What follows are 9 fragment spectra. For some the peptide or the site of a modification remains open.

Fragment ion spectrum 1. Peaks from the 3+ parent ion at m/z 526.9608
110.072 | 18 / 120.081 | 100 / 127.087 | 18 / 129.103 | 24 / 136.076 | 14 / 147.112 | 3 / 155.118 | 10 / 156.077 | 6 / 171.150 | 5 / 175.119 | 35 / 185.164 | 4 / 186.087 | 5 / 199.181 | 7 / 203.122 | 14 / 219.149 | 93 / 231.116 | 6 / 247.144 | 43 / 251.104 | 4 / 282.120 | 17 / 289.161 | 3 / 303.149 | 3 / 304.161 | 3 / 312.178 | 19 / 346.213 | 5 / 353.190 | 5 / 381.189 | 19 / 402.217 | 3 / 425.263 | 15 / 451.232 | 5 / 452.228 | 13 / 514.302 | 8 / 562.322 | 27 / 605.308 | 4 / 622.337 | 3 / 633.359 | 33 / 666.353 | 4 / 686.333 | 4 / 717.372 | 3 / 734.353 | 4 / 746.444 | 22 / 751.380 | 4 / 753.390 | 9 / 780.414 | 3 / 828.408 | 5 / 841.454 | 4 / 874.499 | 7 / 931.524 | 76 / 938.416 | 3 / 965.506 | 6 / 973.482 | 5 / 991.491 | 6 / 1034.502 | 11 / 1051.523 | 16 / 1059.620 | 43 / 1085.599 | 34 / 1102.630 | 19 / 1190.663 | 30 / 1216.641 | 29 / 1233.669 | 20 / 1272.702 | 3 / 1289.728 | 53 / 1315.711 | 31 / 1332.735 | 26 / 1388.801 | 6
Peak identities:
F immonium	120.081
a2	219.149
y8	931.524
b2	247.144
y1	175.119
y9-17	1085.599
y5	633.359
y11-17	1315.711
y10-17	1216.641
y4	562.322
y11	1332.735
y6	746.444
y10	1233.669
y9	1102.630
y2	312.178
H immonium	110.072
y3	425.263
internal VM-28	203.122
y7	874.499
internal VM	231.116
b3	346.213
internal GQ	186.087
b6(2+)	353.190
internal VMK(carb)	402.217
internal MK(carb)	303.149
Best candidate: FVVMK(carb)GQIAHLHR, 90%
PTMs: carbamylation on K5

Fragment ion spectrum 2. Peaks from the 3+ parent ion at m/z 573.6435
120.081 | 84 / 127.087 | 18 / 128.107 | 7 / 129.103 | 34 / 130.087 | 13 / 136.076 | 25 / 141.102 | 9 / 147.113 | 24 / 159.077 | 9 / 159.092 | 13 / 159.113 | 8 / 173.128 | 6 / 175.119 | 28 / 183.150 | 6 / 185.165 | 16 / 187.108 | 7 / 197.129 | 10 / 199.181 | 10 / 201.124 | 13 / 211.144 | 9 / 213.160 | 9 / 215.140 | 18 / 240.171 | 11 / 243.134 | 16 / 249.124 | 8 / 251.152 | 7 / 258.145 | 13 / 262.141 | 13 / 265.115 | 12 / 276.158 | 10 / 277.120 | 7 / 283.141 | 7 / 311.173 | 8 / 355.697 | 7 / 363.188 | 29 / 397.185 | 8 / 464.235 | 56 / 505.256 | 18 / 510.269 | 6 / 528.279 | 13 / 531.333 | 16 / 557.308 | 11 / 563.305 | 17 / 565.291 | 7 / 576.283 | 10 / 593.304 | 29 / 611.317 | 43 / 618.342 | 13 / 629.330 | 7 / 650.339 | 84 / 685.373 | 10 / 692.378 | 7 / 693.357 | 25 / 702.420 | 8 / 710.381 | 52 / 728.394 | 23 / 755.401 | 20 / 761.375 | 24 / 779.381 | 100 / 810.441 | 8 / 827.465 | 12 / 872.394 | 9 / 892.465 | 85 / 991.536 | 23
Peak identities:
y7	779.381
y8	892.465
y6	650.339
y4	464.235
b6-18	710.381
b5-18	611.317
y1-18	129.103
y3	363.188
y7-18	761.375
y1	147.113
y9	991.536
b6	728.394
internal LT	215.140
y5	563.305
internal LE	243.134
internal VL-28	185.165
y1-17	130.087
y2	262.141
b4	528.279
internal TV	201.124
b7	827.465
internal LT-18	197.129
internal VL	213.160
internal SV-28	159.113
b7-17	810.441
b3-18	397.185
b5	629.330
b2-18	283.141
b6-18(2+)	355.697
internal SV	187.108
internal TV-28	173.128
b4-18	510.269
Best candidate: EK(carb)NLTVVLESVTTDK, 70%; or (carb)-EKNLTVVLESVTTDK, 20%
The doubt is over which residue is modified.

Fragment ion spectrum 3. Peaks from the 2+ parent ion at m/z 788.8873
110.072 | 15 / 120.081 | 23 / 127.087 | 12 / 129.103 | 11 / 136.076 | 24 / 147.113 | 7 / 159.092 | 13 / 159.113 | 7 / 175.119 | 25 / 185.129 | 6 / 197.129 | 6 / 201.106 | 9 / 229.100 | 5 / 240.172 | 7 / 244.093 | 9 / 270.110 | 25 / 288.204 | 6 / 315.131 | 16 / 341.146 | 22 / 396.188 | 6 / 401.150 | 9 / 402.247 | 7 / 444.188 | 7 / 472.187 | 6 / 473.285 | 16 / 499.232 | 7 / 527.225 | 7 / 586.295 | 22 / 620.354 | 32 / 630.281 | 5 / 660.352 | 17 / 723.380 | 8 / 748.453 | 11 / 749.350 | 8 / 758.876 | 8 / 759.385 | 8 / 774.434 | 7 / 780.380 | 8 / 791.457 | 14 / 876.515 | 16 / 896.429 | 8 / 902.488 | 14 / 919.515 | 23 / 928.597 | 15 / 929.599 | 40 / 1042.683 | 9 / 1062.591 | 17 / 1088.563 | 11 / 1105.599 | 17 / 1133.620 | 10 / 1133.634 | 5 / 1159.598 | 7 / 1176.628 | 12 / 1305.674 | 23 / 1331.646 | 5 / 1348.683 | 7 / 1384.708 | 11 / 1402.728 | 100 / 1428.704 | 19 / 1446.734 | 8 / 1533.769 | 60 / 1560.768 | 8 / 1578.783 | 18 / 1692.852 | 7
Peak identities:
y5	620.354
y1	175.119
internal PGD	270.110
F immonium	120.081
y7	919.515
internal PGDA	341.146
y12-17	1428.704
y8	1105.599
y4	473.285
y7-17	902.488
y6	791.457
W immonium	159.092
y9	1176.628
y8-17	1088.563
internal GDA	244.093
b4	401.150
a2	201.106
precursor-17(2+)	780.380
y3	402.247
y9-17	1159.598
y11	1348.683
internal PGDAW	527.225
y6-17	774.434
y2	288.204
b5	472.187
b2	229.100
y11-17	1331.646
Best candidate: MPGDAWQK(carb)FANLR, 90%
PTMs: carbamylation on K8

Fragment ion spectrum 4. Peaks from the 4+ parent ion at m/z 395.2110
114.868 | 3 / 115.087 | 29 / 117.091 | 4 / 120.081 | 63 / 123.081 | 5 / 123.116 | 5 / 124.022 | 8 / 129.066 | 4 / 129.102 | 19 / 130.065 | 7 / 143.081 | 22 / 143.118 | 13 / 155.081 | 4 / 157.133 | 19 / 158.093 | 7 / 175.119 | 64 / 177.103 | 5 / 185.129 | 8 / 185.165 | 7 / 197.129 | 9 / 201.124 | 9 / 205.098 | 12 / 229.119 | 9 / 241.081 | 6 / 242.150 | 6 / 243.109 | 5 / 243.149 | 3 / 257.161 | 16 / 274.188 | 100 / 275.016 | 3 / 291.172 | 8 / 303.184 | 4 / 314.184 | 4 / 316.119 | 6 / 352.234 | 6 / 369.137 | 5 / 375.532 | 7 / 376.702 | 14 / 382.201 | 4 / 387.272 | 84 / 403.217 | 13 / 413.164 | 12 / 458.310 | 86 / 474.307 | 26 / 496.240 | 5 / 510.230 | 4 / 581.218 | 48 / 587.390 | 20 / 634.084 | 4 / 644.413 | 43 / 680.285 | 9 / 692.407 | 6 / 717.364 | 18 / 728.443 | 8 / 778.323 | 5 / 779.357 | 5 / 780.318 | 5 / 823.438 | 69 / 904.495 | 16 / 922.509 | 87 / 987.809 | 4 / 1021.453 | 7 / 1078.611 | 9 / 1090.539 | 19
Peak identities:
y2	274.188
y4	458.310
y3	387.272
y1	175.119
b6	581.218
a2	115.087
b2	143.081
internal AL-28	157.133
y2-17	257.161
b7	680.285
internal AL	185.129
y8	728.443
y1-17	158.093
b12	1021.453
b3	242.150
b8	779.357
internal AGGG	243.109
internal AG	129.066
Best candidate: AAVEEGVVAGGGVALVR and an aluminium ion in place of three protons (+23.958 Da), position not fixed by the fragments, 90%

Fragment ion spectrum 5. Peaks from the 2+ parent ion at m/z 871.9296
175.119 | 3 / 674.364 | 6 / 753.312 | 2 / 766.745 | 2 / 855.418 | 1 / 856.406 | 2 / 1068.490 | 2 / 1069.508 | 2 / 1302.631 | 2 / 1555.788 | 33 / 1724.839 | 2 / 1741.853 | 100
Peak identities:
precursor	1741.853
y13	1555.788
y5	674.364
y1	175.119
y11	1302.631
b10	1068.490
Best candidate: GEPRPLSESDWEIAR isolated at M+1, 90%
PTMs: none

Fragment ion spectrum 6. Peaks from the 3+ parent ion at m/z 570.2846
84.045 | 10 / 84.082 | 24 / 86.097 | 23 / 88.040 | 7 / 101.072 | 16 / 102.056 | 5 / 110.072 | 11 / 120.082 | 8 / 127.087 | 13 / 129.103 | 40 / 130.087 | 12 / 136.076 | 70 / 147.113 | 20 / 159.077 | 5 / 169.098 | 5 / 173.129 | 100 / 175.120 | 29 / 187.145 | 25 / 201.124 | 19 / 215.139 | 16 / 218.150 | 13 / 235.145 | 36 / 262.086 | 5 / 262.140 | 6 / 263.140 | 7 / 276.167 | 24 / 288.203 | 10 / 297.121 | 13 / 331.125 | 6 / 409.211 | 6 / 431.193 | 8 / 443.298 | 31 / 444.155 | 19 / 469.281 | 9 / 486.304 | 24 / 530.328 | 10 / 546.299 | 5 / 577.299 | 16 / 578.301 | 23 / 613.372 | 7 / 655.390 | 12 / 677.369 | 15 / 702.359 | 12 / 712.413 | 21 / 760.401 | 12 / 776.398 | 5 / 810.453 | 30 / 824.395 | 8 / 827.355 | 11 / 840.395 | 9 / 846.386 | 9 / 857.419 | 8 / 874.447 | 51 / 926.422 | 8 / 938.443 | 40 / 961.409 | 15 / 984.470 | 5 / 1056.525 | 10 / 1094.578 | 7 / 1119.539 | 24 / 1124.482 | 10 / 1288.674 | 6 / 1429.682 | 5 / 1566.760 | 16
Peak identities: nothing assigned
Best candidate: no reliable match

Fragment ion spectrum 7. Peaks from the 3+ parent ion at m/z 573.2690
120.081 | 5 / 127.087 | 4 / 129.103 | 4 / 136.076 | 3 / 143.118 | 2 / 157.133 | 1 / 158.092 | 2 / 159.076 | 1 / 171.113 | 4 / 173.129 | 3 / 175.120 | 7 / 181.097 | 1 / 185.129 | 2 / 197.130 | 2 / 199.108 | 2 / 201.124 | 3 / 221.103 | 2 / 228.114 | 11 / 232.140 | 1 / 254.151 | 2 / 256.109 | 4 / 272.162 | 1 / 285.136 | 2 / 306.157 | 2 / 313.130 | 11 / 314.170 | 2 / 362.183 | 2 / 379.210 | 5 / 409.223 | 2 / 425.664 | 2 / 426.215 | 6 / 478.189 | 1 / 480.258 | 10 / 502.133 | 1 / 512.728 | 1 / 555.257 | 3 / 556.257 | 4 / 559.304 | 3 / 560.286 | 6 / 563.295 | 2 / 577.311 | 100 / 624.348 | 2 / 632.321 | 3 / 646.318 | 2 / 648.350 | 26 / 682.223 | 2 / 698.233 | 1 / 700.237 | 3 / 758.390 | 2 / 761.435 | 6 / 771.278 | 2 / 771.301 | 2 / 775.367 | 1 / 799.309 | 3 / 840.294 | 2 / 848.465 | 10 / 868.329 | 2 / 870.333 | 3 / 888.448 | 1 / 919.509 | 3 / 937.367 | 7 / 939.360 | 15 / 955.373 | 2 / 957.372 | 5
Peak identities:
y5	577.311
y6	648.350
b9-18	939.360
y4	480.258
y8	848.465
y1	175.120
y5-17	560.286
y7	761.435
b9	957.372
F immonium	120.081
y3	379.210
a1	129.103
internal VA	171.113
y5-18	559.304
y9	919.509
internal TV-28	173.129
internal TV	201.124
b6	700.237
b8	870.333
b7	799.309
internal TVA-18	254.151
internal VA-28	143.118
internal LA	185.129
b6-18	682.223
y3-17	362.183
y1-17	158.092
internal PT	199.108
internal TVA	272.162
internal LA-28	157.133
internal PT-18	181.097
internal AS	159.076
b4	502.133
y2	232.140
Best candidate: (cam)-VUHGPTVASLAPTFGR, 55%; or VUH(cam)GPTVASLAPTFGR, 20%; or anything else, 25%
The doubt is over which residue is modified.

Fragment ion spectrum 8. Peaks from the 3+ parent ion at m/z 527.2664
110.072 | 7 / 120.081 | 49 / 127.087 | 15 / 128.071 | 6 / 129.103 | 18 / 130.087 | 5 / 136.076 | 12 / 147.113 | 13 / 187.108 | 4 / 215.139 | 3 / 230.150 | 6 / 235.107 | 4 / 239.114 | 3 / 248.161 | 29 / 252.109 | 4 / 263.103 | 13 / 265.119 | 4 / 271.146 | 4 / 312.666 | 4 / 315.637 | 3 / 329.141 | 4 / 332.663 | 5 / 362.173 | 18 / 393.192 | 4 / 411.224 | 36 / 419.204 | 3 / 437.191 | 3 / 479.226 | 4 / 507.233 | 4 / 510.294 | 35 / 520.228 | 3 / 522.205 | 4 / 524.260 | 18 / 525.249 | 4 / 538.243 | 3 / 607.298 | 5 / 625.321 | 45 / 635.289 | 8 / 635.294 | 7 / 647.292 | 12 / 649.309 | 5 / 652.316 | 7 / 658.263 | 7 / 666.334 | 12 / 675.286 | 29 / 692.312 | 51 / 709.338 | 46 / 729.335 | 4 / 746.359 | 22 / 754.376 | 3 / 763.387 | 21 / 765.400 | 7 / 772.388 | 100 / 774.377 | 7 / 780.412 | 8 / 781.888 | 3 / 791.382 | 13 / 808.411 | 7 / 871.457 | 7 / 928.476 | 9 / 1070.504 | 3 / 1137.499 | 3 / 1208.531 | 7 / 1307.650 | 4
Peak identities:
y6	772.388
b6-17	692.312
F immonium	120.081
b6	709.338
y5	625.321
y3	411.224
y4	510.294
y2	248.161
internal VFD	362.173
y1-18	129.103
b4	524.260
b7-17	791.382
internal FD	263.103
y1	147.113
Y immonium	136.076
y8	928.476
a7	780.412
b5-17	635.289
b7	808.411
H immonium	110.072
b5	652.316
y7	871.457
y2-18	230.150
y1-17	130.087
y11	1307.650
b4-17	507.233
internal YT	265.119
internal FD-28	235.107
internal HN	252.109
b3-17	393.192
y6-18	754.376
b9	1070.504
internal TH	239.114
internal HNQG	437.191
Best candidate: K(carb)THNQGVFDVYTK, 85%; or anything else, 15%
PTMs: carbamylation on K1

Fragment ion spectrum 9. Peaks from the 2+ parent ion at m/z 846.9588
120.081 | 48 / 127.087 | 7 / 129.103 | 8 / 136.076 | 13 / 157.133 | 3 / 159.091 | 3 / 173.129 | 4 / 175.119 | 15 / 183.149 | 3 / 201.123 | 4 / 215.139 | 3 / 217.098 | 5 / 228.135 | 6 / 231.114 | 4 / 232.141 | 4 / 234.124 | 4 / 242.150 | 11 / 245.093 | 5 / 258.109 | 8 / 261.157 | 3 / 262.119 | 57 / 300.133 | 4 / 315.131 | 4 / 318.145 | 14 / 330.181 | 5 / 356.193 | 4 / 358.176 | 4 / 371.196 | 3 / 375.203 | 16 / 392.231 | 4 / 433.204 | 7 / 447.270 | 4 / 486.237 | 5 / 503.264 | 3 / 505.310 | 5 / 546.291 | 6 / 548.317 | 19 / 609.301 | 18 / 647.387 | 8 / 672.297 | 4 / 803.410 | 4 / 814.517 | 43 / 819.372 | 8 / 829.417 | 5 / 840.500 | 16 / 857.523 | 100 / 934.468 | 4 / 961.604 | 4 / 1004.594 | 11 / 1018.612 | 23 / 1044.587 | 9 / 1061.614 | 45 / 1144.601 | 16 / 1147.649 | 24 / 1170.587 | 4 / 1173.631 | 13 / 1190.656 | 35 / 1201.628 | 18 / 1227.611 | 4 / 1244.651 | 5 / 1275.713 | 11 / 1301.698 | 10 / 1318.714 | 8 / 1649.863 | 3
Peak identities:
y7	857.523
b2	262.119
F immonium	120.081
y9	1061.614
y10	1190.656
y4	548.317
b3	375.203
y7-17	840.500
y1	175.119
y10-17	1173.631
internal LQ	242.150
y8	1004.594
y11-17	1301.698
y9-17	1044.587
b7-17	819.372
y5	647.387
y11	1318.714
internal QE	258.109
internal NL	228.135
b2-17	245.093
b4-17	486.237
b3-17	358.176
y3	447.270
b6-17	672.297
a2	234.124
internal VT	201.123
internal QEG	315.131
internal NLQ	356.193
internal VT-28	173.129
b4	503.264
internal LQE	371.196
Best candidate: FNLQEGFPLVTTK(carb)R, 90%
PTMs: carbamylation on K13

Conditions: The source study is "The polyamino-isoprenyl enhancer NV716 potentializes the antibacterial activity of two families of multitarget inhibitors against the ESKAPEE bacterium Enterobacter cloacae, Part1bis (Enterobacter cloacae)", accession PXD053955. Sample from Enterobacter cloacae. The proteins had been digested by trypsin. Spectra were acquired on Q Exactive Plus. Note that fragments of known charge are reported as if singly charged.